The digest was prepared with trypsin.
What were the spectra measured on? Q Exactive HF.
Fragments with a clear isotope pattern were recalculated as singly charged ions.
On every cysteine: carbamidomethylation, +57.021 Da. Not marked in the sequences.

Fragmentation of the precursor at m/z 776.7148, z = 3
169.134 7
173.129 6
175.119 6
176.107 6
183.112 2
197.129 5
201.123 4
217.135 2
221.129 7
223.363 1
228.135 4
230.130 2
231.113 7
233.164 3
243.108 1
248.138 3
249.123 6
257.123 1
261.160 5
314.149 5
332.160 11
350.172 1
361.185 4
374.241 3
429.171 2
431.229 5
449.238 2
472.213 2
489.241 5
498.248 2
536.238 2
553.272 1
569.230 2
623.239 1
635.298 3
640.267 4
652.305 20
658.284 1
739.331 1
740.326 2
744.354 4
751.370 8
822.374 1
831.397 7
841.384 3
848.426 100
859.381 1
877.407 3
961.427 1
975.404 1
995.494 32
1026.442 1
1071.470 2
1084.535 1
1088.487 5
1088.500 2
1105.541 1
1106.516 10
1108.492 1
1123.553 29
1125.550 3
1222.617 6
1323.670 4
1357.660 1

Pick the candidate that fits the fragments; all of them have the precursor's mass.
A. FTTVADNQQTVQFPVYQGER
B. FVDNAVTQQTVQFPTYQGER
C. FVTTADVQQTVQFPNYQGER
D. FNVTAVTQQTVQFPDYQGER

Answer: A
Count the b and y ions that match: 17 for A, 5 for B, 6 for C and 4 for D.

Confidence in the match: near certain, 99%
Labelled peaks: y7+ (848.426) | y8+ (995.494) | y9+ (1123.553) | y5+ (652.305) | b3-H2O+ (332.160) | b10+ (1106.516) | y6+ (751.370) | a2+ (221.129) | b2-H2O+ (231.113) | int(PV-CO) (169.134) | y7-NH3+ (831.397) | int(TV-CO) (173.129) | y10+ (1222.617) | y1+ (175.119) | b2+ (249.123) | y4+ (489.241) | b4-H2O+ (431.229) | int(PV) (197.129) | y3+ (361.185) | y11+ (1323.670) | int(VQ) (228.135) | int(TV) (201.123) | b6+ (635.298) | b8+ (877.407) | b4+ (449.238) | int(ADNQ) (429.171) | y8++ (498.248) | int(TV-H2O) (183.112) | b10-H2O+ (1088.500) | y4-NH3+ (472.213) | int(QQ) (257.123) | b8-H2O+ (859.381) | int(NQ) (243.108) | b3+ (350.172) | y9-H2O++ (553.272) | y9-H2O+ (1105.541)